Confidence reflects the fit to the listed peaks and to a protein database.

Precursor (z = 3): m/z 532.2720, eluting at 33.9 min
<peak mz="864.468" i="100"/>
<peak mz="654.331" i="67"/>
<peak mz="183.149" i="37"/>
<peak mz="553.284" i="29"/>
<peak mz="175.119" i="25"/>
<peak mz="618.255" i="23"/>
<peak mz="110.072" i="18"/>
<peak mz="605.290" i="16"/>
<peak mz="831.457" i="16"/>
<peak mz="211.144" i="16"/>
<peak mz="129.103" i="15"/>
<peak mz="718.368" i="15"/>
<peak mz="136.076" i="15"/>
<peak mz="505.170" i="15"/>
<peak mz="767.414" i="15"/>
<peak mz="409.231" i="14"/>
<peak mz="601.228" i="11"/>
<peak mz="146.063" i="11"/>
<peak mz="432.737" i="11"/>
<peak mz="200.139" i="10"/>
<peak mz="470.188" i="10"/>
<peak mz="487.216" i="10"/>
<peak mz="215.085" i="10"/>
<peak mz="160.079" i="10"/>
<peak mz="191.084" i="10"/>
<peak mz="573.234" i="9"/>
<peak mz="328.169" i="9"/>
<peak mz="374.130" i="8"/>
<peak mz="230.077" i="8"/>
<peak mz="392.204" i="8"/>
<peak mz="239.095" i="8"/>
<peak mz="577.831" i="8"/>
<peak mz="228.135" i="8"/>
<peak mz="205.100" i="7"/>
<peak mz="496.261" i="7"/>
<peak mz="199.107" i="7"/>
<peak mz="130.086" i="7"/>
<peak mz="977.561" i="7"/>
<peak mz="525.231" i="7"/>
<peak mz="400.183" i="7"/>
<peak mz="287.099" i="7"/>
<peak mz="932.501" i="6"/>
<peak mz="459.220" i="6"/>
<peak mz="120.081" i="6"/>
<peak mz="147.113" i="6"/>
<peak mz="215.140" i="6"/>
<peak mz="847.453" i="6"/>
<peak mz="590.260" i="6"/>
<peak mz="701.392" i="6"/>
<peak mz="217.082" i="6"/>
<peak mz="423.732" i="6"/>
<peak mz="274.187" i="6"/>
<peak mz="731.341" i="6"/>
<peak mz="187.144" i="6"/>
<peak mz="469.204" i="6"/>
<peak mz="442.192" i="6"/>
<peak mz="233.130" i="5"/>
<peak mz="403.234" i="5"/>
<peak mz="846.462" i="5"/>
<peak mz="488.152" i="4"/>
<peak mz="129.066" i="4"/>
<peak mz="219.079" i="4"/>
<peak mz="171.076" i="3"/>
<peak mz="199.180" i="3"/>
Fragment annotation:
110.072  H immonium
175.119  y1
183.149  internal LP-CO
187.144  internal IT-CO
191.084  a2
200.139  internal NI-CO
211.144  internal LP
215.140  internal IT
219.079  b2
228.135  internal NI
230.077  internal DN
287.099  internal GDN
374.130  internal SGDN
392.204  y3-NH3
400.183  internal GDNI
409.231  y3
423.732  y8-H2O²⁺
432.737  y8²⁺
496.261  y4
505.170  b5
553.284  y5
590.260  a6
601.228  b6-NH3
618.255  b6
654.331  y6
731.341  b7
767.414  y7
846.462  y8-H2O
864.468  y8
977.561  y9
Best candidate: MSGDNILPITGSPHR
Conf.: secure, 99%
Modifications: none
Calculated monoisotopic mass: 1593.7933 Da
Precursor mass error: +0.5 ppm
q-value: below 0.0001
From protein: Nucleoside-diphosphate-sugar epimerase (CCNA_02942, A0A0H3CAD1)
Protein's organism: Caulobacter vibrioides
Order not shown by the fragments: M1-S2, G3-N5, P13-H14

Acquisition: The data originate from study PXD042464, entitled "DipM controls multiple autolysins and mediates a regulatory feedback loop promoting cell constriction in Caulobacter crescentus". Organism: Caulobacter vibrioides. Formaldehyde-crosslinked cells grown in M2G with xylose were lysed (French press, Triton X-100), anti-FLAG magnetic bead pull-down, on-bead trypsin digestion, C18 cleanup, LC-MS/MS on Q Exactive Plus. The peptides result from digestion with trypsin. Precursors were fragmented using HCD; instrument: Q Exactive Plus.